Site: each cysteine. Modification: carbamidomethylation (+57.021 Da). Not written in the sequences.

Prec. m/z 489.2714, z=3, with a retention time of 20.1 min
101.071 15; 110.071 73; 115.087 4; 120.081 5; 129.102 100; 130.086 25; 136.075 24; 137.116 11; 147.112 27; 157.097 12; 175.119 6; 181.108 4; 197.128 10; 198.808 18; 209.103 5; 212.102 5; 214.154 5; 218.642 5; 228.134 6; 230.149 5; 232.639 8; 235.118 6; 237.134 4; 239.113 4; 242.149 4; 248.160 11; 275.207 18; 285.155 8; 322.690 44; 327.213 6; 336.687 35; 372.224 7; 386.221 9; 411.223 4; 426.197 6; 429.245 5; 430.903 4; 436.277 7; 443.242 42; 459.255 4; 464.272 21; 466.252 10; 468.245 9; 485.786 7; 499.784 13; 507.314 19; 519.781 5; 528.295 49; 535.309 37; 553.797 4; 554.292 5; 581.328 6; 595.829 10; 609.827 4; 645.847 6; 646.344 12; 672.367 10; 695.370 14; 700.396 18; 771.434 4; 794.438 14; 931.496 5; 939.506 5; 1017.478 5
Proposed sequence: RAVHAHVNLGYTK
Confidence: confident
Modifications: none
Calculated mass: 1464.7950 Da
Precursor mass error: -1.8 ppm
Explained intensity: 71%
Bonds covered: 10 of 12
From protein: Protein NipSnap homolog 3A (NIPSNAP3A, Q9UFN0)
Species: Homo sapiens
Measured neutral mass: 1464.792 Da
Order not fixed by the main ion series: R1-V3
Marked peaks: 110.07 (imm(H)); 129.10 (y1-H2O); 130.09 (y1-NH3); 136.08 (imm(Y)); 147.11 (y1); 181.11 (internal HA-CO); 209.10 (internal HA); 228.13 (internal NL); 230.15 (y2-H2O); 232.64 (b4^2); 237.13 (internal VH); 248.16 (y2); 285.16 (internal NLG); 327.21 (b3); 336.69 (b6^2); 386.22 (b7^2); 411.22 (y3); 436.28 (a4); 443.24 (b8^2); 464.27 (b4); 466.25 (y8^2); 468.25 (y4); 499.78 (b9^2); 507.31 (a5); 519.78 (b10-NH3^2); 528.30 (b10^2); 535.31 (b5); 581.33 (y5); 609.83 (b11^2); 646.34 (y12-H2O^2); 672.37 (b6); 695.37 (y6); 771.43 (b7); 794.44 (y7); 931.50 (y8)

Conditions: The sample under study is from Homo sapiens. Sample conditions: strain: HEK293; material: cells; method: SILAC labelling; fraction: 14. Peptides were produced with trypsin as the protease. MS2 fragmentation method: HCD.